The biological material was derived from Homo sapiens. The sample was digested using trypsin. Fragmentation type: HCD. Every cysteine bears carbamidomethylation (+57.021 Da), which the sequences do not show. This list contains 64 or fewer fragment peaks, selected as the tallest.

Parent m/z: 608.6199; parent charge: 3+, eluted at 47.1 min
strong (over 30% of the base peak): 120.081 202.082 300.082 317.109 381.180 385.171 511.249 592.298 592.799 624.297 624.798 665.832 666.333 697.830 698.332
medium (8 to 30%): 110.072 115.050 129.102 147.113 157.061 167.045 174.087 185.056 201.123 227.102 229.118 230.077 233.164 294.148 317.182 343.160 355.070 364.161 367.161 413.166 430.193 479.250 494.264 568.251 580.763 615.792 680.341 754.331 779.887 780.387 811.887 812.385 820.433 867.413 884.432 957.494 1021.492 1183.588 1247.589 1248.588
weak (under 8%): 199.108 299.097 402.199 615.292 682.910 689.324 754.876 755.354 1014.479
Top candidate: SNDLFPEHGFWISM[Oxidation]K (99%)
Modifications: oxidation on M14 | Calculated mass: 1822.8349 Da | Error: +1.7 ppm | Species: Homo sapiens
Matched peaks:
immonium H: 110.072
immonium F: 120.081
y1-H2O: 129.102
y1: 147.113
a2: 174.087
b2-NH3: 185.056
int PE-CO: 199.108
int IS: 201.123
b2: 202.082
int PE: 227.102
int DL: 229.118
int ND: 230.077
y2: 294.148
b3-H2O: 299.097
b3-NH3: 300.082
b3: 317.109
y3-CH4SO: 317.182
int NDL: 343.160
int PEH: 364.161
y3: 381.180
a4: 402.199
b4-NH3: 413.166
b4: 430.193
y8-CH4SO(2+): 479.250
y4: 494.264
y8(2+): 511.249
int PEHGF: 568.251
y10-CH4SO(2+): 592.298
y10-CH4SO(2+) isotope: 592.799
y10-H2O(2+): 615.292
y10-H2O(2+) isotope: 615.792
y10(2+): 624.297
y10(2+) isotope: 624.798
y11-CH4SO(2+): 665.832
y11-CH4SO(2+) isotope: 666.333
y5: 680.341
y11-NH3(2+): 689.324
y11(2+): 697.830
y11(2+) isotope: 698.332
int PEHGFW: 754.331
y13-CH4SO(2+): 779.887
y13-CH4SO(2+) isotope: 780.387
y13(2+): 811.887
y13(2+) isotope: 812.385
y7-CH4SO: 820.433
y7-NH3: 867.413
y7: 884.432
y8-CH4SO: 957.494
y8: 1021.492
y10-CH4SO: 1183.588
y10: 1247.589
y10 isotope: 1248.588